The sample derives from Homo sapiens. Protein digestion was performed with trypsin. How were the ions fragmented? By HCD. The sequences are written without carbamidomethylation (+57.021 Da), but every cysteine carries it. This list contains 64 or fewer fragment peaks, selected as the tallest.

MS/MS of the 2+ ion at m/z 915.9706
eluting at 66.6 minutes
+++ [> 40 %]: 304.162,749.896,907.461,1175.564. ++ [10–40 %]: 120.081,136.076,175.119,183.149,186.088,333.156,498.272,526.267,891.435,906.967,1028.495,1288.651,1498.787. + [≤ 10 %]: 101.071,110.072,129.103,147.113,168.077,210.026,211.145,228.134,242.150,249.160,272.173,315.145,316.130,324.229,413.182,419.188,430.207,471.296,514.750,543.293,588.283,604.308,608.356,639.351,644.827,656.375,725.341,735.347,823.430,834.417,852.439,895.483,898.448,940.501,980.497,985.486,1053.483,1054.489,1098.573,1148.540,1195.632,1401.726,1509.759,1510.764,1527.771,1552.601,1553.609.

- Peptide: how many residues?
  Residue count: 16.

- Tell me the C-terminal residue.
  Arginine, i.e. R.

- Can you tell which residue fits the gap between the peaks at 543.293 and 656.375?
  Peak-to-peak difference 113.082; matches leucine or isoleucine (L/I), residue mass 113.084.

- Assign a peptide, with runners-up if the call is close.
  QGFPIIFHGVMGKDER (very strong, 99%)

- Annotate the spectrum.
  [(101.07, "a1"), (110.07, "imm H"), (120.08, "imm F"), (168.08, "b2-H2O"), (175.12, "y1"), (183.15, "int PI-CO"), (186.09, "b2"), (211.15, "int PI"), (304.16, "y2"), (315.15, "b3-H2O"), (316.13, "b3-NH3"), (324.23, "int PII"), (333.16, "b3"), (413.18, "b4-NH3"), (419.19, "y3"), (430.21, "b4"), (471.30, "int FPII"), (514.75, "y9²⁺"), (526.27, "b5-NH3"), (543.29, "b5"), (588.28, "y10²⁺"), (604.31, "y5"), (608.36, "int PIIFH"), (639.35, "b6-NH3"), (644.83, "y11²⁺"), (656.38, "b6"), (735.35, "y6"), (749.90, "y13²⁺"), (823.43, "y14²⁺"), (834.42, "y7"), (891.44, "y8"), (906.97, "parent-H2O²⁺"), (907.46, "parent-NH3²⁺"), (940.50, "b8"), (980.50, "b9-NH3"), (1028.50, "y9"), (1175.56, "y10"), (1288.65, "y11"), (1401.73, "y12"), (1498.79, "y13"), (1509.76, "b14-H2O"), (1510.76, "b14-NH3"), (1527.77, "b14")]

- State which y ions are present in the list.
  y1, y2, y3, y5, y6, y7, y8, y9, y10, y11, y12, y13 and y14.